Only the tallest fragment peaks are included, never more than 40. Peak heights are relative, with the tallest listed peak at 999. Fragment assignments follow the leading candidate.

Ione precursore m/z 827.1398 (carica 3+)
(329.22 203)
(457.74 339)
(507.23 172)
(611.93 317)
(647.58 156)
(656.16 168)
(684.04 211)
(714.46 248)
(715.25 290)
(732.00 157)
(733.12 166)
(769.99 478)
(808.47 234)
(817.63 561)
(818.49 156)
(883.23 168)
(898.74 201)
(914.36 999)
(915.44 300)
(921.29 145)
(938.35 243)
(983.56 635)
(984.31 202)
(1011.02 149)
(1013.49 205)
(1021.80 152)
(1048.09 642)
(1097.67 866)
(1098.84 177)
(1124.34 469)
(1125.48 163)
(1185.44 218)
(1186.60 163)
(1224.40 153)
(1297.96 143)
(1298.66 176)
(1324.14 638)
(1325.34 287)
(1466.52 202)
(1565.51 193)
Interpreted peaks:
457.74,y8²⁺
507.23,y9²⁺
611.93,b12²⁺
647.58,b13²⁺
656.16,y19³⁺ or a7
684.04,b7
732.00,y21³⁺
769.99,y22³⁺
883.23,b9
898.74,y17²⁺
914.36,y8
915.44,y8 13C
983.56,y19²⁺
1013.49,y9
1048.09,y20²⁺
1097.67,y21²⁺
1124.34,b11
1125.48,b11 13C
1185.44,y11
1186.60,y11 13C
1466.52,b15
1565.51,b16
Peptide matches:
  TAIVEGLAQKIVAGDVPDTLANKR (0.90)
Formula: C108H187N31O35; Mass error: +6.8 ppm; Bonds covered: 11 of 23; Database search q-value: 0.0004; Source protein: ATP-dependent Clp protease ATP-binding subunit ClpC (C8U37_12244, A0A2T5IC84); Residues: 222-245; Organism: Trichococcus patagoniensis; Neutral mass: 2478.398 Da

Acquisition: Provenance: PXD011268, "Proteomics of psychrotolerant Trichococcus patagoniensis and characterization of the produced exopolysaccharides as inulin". This one is from Trichococcus patagoniensis. Experimental condition: strain: DSM 18806T; material: cells; treatment: growth at 30 °C; extract: French press lysate, in-gel tryptic digest; fraction: gel slice a. The peptides come from proteins digested with trypsin. Mass spectrometer LTQ Orbitrap, fragmentation CID. Fragment m/z values are accurate only to about 0.5.